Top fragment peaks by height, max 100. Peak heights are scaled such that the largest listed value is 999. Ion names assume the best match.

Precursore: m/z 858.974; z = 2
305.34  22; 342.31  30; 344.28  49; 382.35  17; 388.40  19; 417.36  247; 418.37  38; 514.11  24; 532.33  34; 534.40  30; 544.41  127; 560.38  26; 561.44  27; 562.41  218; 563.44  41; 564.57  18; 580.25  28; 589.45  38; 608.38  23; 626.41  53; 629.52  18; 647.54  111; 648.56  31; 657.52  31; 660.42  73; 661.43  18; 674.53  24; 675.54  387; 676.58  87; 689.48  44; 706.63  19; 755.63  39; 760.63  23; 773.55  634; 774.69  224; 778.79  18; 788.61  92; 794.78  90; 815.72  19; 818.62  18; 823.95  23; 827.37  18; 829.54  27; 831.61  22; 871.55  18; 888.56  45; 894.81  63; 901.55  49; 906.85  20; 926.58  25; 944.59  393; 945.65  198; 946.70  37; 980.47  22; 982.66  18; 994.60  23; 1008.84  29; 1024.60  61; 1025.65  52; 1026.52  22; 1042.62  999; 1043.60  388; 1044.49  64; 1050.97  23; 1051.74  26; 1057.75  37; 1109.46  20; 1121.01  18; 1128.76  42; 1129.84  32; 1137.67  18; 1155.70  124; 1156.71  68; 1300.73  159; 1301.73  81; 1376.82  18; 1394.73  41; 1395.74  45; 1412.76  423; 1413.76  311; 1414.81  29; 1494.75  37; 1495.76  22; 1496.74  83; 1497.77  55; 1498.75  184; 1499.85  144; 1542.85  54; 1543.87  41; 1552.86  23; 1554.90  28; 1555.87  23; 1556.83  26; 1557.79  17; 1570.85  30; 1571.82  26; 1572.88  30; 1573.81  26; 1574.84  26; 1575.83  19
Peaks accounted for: y3 = 417.36 | y3 isotope = 418.37 | y4 = 532.33 | a2 = 534.40 | b2-H2O = 544.41 | b2 = 562.41 | b2 isotope = 563.44 | y5 = 589.45 | a3 = 647.54 | b3-H2O = 657.52 | y6 = 660.42 | y6 isotope = 661.43 | b3 = 675.54 | b3 isotope = 676.58 | y7 = 773.55 | y7 isotope = 774.69 | y12 2+ = 794.78 | b5 = 829.54 | y8 = 888.56 | b6-H2O = 926.58 | b6 = 944.59 | y10-H2O = 1024.60 | y10 = 1042.62 | y10 isotope = 1043.60 | b7 = 1057.75 | b8 = 1128.76 | b8 isotope = 1129.84 | y11-H2O = 1137.67 | y11 = 1155.70 | y11 isotope = 1156.71 | b10 = 1300.73 | b10 isotope = 1301.73 | b12 = 1542.85 | b12 isotope = 1543.87
Peptide candidates:
1) [Acetyl]-SK[iTRAQ8plex]LPGDLAGDLER [0.99]
Elemental formula: C67[13C]7H125N20[15N]O25
Calculated mass: 1715.9361 Da
Matched intensity: 62%
Bond coverage: 10 of 12
Protein match: StAR-related lipid transfer protein 3 (Stard3, A0A9K3Y7H2)
Precursor neutral mass: 1715.933 Da

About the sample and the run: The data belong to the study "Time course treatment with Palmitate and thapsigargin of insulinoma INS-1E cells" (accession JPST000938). Species sampled: Rattus rattus. The sample: material: INS-1E insulinoma cells; strain: INS-1E. Protease: trypsin. The instrument was LTQ Orbitrap Velos, and the fragmentation method was CID. The fragment scans are low resolution (about ±0.5 m/z).